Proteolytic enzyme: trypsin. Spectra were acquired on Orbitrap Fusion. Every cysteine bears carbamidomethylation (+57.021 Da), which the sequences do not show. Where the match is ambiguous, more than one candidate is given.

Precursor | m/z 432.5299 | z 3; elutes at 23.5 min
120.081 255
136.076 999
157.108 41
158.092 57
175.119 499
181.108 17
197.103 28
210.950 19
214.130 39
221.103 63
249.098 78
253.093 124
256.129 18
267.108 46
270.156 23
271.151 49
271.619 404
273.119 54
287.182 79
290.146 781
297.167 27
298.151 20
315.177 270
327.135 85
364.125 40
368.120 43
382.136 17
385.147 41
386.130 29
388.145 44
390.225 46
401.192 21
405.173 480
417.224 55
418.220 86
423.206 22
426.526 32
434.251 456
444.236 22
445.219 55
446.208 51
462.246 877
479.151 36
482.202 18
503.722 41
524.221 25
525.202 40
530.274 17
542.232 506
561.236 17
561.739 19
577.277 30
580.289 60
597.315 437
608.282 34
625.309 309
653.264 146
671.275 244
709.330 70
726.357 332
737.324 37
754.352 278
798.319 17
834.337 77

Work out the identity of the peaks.
y1 +R 175.119, y2 +D 290.146, y3 +D 405.173, y4 +H 542.232, y4 2+ 271.619, y5 +E 671.275, y6 +Y 834.337, b2 +RG 214.130, b3 +T 315.177, b3 2+ 158.092, b4 +F 462.246, b5 +Y 625.309, b6 +E 754.352, b7 2+ +H 446.208, b8 2+ +D 503.722, b9 2+ +D 561.236, y1-H2O 157.108, y2-NH3 273.119, y3-NH3 388.145, y4-H2O 524.221, y4-NH3 525.202, y5-H2O 653.264, y5-H2O 2+ 327.135, y7-H2O 2+ 482.202, b2-NH3 197.103, b3-H2O 297.167, b3-NH3 298.151, b4-H2O 444.236, b4-NH3 445.219, b5-NH3 608.282, b6-NH3 737.324, a3 287.182, a4 434.251, a5 597.315, a6 726.357, p-H2O 3+ 426.526, int EH-H2O 249.098, int HD 253.093, int EH 267.108, int EHD-H2O 364.125, int HDD 368.120, int EHD 382.136, imm. F 120.081, imm. Y 136.076, b9 2+ 13C 561.739

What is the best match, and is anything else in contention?
RGTFYEHDDR (0.99)

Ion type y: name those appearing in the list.
y1, y2, y3, y4, y5 and y6.

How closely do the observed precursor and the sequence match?
The m/z calculates to 432.5303, so the error is -0.9 ppm.

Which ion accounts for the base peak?
m/z: 136.076 | Ion: imm. Y | Description: the immonium ion of tyrosine

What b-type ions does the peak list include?
b2, b3, b4, b5, b6, b7, b8 and b9.